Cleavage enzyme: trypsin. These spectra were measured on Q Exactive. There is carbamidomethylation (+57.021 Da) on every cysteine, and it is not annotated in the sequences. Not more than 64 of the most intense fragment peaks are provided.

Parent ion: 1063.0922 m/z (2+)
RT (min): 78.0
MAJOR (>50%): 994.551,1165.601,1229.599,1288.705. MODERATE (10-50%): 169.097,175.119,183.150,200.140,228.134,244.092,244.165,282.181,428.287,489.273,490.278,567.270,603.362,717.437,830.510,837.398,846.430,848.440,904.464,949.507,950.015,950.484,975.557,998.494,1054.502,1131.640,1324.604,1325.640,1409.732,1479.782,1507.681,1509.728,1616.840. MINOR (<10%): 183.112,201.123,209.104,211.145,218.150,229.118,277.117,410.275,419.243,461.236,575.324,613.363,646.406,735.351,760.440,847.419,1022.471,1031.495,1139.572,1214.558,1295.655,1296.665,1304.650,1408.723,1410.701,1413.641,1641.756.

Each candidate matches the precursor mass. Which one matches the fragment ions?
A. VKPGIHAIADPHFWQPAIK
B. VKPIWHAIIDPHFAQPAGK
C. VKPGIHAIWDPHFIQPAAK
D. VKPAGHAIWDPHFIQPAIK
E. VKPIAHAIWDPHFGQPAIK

Candidate E.

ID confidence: 95%
Fragment matches: y9+ 994.551 | y4+ 428.287 | b10+ 1131.640 | y17++ M+1 950.015 | int PIAHA 490.278 | int PIA 282.181 | y17++ 949.507 | b8+ 830.510 | y13+ 1479.782 | int PIAHAI 603.362 | y14+ 1616.840 | b7+ 717.437 | y9-NH3++ 489.273 | int PHFGQ 567.270 | y11+ M+1 1296.665 | y12+ 1408.723 | y11+ 1295.655 | y7+ 760.440 | int PIAH 419.243 | y4-H2O+ 410.275 | b2-NH3+ 211.145 | b6+ 646.406 | y6+ 613.363